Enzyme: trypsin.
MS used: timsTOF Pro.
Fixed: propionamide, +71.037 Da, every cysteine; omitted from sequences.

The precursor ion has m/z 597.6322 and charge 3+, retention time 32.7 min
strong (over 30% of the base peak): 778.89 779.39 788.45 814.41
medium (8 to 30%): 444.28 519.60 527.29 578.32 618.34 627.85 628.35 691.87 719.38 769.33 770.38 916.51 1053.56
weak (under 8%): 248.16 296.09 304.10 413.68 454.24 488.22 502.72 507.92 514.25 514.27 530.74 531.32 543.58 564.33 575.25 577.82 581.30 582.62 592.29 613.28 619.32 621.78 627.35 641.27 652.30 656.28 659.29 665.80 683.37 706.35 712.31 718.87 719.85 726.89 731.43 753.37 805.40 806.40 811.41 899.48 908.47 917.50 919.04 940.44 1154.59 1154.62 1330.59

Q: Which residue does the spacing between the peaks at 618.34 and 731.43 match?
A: Observed 113.09, residue mass 113.08, matched to leucine or isoleucine (L/I).

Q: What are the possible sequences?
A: {"YACEVTHQGLSSPVTK": "secure, 99%"}

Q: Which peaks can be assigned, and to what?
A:
* 248.16 = y2
* 444.28 = y4
* 519.60 = y14+++
* 527.29 = y10++
* 530.74 = b9++
* 531.32 = y5
* 577.82 = y11++
* 618.34 = y6
* 621.78 = b11-H2O++
* 627.35 = y12++
* 627.85 = y12++ isotope
* 665.80 = b12-NH3++
* 683.37 = y13-NH3++
* 691.87 = y13++
* 731.43 = y7
* 770.38 = y14-NH3++
* 778.89 = y14++
* 779.39 = y14++ isotope
* 788.45 = y8
* 805.40 = y15-H2O++
* 814.41 = y15++
* 899.48 = y9-NH3
* 916.51 = y9
* 1053.56 = y10
* 1154.62 = y11
* 1330.59 = b12-NH3